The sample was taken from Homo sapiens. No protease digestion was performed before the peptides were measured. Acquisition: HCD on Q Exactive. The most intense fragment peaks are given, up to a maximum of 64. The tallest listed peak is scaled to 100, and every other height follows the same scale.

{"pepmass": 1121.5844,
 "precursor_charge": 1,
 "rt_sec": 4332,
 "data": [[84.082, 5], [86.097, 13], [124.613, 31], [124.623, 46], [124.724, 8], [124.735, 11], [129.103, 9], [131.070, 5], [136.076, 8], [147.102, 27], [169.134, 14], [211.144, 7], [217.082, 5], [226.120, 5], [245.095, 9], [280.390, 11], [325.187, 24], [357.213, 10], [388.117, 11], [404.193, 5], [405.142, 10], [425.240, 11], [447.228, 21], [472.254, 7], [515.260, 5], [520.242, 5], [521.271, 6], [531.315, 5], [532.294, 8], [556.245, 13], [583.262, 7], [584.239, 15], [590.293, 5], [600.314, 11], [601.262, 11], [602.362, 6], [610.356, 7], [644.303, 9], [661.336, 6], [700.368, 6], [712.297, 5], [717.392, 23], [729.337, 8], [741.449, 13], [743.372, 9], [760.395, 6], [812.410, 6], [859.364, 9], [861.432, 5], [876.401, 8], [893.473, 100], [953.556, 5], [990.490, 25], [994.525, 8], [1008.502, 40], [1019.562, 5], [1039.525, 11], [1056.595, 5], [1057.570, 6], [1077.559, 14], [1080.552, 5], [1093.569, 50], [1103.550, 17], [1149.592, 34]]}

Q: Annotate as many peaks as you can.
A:
* 590.29 = y5
* 893.47 = y7
* 532.29 = b4
* 661.34 = b5
* 760.40 = b6
* 861.43 = b7
* 990.49 = b8
* 515.26 = b4-NH3
* 644.30 = b5-NH3
* 743.37 = b6-NH3
* 86.10 = L/I immonium

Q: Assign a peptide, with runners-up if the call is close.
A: VEFREVTEL [almost certain, 98%]

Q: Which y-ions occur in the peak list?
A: y5 and y7.

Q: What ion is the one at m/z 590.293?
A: Assignment for m/z 590.293: y5, i.e. the last 5 residues (EVTEL), charge 1+.

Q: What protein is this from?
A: Transcription initiation factor IIA subunit 2 (GTF2A2, P52657), residues 79 to 87.

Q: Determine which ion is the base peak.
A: The ion observed at m/z 893.473 is y7. It represents the last 7 residues (FREVTEL), charge 1+.